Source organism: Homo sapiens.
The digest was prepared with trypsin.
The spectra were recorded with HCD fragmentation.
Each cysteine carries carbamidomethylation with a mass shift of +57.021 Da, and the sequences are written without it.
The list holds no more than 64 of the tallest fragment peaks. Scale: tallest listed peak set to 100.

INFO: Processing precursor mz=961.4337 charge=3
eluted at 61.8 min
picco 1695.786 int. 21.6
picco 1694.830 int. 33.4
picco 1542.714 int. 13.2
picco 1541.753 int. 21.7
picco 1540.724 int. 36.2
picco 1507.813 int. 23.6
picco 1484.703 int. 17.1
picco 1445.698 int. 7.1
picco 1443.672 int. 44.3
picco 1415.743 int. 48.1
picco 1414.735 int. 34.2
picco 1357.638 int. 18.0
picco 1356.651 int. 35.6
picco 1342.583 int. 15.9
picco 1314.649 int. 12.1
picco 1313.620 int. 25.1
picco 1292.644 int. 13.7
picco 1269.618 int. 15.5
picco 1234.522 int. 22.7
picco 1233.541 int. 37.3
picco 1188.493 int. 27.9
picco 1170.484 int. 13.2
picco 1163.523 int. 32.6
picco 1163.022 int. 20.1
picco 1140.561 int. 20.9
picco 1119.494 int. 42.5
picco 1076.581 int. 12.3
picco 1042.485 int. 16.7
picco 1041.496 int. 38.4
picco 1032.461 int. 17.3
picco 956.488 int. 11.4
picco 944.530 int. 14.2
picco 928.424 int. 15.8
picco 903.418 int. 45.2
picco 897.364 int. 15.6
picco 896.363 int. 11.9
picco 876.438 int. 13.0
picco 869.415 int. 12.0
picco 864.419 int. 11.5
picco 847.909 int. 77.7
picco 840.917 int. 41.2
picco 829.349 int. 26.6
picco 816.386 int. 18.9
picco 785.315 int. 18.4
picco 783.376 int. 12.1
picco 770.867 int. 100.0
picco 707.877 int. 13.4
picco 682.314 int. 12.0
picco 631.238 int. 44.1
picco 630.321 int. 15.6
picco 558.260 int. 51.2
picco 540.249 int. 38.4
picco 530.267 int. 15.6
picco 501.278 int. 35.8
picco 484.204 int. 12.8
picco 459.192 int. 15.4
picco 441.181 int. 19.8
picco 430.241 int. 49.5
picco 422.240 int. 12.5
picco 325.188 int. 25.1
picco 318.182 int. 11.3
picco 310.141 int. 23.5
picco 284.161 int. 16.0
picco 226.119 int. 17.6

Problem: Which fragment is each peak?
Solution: 226.119 int PQ, 325.188 int VPQ, 422.240 int PPLN, 430.241 y4+, 441.181 b4-H2O+, 459.192 b4+, 484.204 int PQEE, 501.278 y5+, 530.267 a5+, 540.249 b5-H2O+, 558.260 b5+, 630.321 y6+, 631.238 int PQEEM(ox), 770.867 y15++, 783.376 b7+, 816.386 y8+, 847.909 y17++, 903.418 y9+, 1032.461 y10+, 1119.494 y11+, 1163.022 y22++, 1163.523 y22++ 13C, 1170.484 b10-H2O+, 1188.493 b10+, 1233.541 y12+, 1443.672 y14+, 1540.724 y15+

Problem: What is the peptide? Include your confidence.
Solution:
1. MPETVPQEEM(ox)PGPPLNSESGEEAPTGR: 99%

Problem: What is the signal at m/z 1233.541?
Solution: m/z 1233.541 is identified as y12+, representing the last 12 residues (NSESGEEAPTGR), charge 1+.

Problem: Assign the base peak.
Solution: The ion y15++ gives the peak at m/z 770.867; it corresponds to the last 15 residues (PPLNSESGEEAPTGR), charge 2+.